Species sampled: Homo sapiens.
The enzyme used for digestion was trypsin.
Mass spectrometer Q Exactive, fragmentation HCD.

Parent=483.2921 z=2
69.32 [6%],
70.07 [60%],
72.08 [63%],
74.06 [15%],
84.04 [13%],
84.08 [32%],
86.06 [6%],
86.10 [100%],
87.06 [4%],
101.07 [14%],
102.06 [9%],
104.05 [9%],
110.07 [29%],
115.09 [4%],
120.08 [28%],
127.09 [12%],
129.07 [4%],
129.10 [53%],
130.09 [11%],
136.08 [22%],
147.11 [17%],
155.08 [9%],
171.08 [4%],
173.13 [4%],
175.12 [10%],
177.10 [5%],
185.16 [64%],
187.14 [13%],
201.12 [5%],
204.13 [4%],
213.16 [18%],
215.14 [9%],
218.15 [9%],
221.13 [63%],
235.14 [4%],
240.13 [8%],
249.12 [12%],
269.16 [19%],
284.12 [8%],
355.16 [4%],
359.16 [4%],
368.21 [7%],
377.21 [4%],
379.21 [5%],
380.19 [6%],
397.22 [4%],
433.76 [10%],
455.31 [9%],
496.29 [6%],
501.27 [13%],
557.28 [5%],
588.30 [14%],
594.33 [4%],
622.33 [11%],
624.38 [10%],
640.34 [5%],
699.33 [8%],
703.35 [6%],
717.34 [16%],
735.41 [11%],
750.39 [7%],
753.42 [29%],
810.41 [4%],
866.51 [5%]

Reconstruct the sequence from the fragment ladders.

The precursor ion at m/z 483.2921 carries charge 2+, so its neutral mass is 964.570 Da.

From a start of water plus a proton (19.018), the y ions read from the C-terminal end:
y2 269.16: +250.14 = tentatively H + L/I, order unknown
y3 397.22: +128.06 = Q
y4 496.29: +99.07 = V
y5 624.38: +128.09 = K
y6 753.42: +129.04 = E
y7 866.51: +113.09 = L/I
Difference between MH+ and the last y ion: 99.07 = V

Partial sequence: VLEKVQ[gap 250.14]. Any L could be I.

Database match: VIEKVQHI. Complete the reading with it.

250.14 Da is HI, whose residues add up to 250.143.
Whole peptide: calculated 964.571 Da, measured 964.570.

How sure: 99%
Annotation:
- y2, 269.16
- y3, 397.22
- y4, 496.29
- y5, 624.38
- y6, 753.42
- y6^2+, 377.21
- y7, 866.51
- y7^2+, 433.76
- b2, 213.16
- y3-H2O, 379.21
- y3-NH3, 380.19
- y4-NH3^2+, 240.13
- y6-H2O, 735.41
- y6-H2O^2+, 368.21
- a2, 185.16
- V immonium, 72.08
- E-H2O immonium, 84.04
- K-NH3 immonium, 84.08
- L/I immonium, 86.10
- Q immonium, 101.07
- E immonium, 102.06
- H immonium, 110.07